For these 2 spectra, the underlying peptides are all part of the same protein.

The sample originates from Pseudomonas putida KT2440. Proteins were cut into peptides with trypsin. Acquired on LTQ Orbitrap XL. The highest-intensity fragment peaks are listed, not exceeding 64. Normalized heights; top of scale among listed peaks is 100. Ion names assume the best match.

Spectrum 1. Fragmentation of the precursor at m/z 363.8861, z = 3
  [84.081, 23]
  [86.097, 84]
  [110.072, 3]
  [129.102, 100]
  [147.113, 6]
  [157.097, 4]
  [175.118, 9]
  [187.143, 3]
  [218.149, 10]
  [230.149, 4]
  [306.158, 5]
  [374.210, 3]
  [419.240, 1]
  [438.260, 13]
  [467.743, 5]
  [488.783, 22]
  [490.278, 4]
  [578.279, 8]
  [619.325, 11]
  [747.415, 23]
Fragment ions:
* 84.081 = immonium K-NH3
* 86.097 = immonium L/I
* 175.118 = y1
* 187.143 = a2
* 230.149 = int. TK
* 306.158 = y2
* 374.210 = y6++
* 419.240 = y3
* 438.260 = y7++
* 488.783 = y8++
* 490.278 = y4
* 619.325 = y5
* 747.415 = y6
Rank 1: LTKKEALMR
Estimated confidence: 0.99

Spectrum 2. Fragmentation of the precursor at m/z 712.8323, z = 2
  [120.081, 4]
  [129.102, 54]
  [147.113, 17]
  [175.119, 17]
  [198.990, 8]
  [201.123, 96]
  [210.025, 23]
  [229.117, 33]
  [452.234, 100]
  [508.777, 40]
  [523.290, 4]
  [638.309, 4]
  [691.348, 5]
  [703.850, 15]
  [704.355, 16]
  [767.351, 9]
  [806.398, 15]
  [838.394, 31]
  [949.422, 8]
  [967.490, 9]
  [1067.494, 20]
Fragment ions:
* 120.081 = immonium F
* 129.102 = y1-H2O
* 147.113 = y1
* 201.123 = a2
* 229.117 = b2
* 523.290 = y5
* 638.309 = y6
* 767.351 = y7
* 838.394 = y8
* 949.422 = y9-NH3
* 1067.494 = y10
Rank 1: DLETQAEDGTFAK
Estimated confidence: 0.99

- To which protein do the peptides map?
  Small ribosomal subunit protein uS2 (rpsB, Q88MI0).

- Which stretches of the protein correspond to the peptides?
  DLETQAEDGTFAK (116-128), LTKKEALMR (129-137).

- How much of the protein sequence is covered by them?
  Sequence coverage: 22/245 residues, 9%.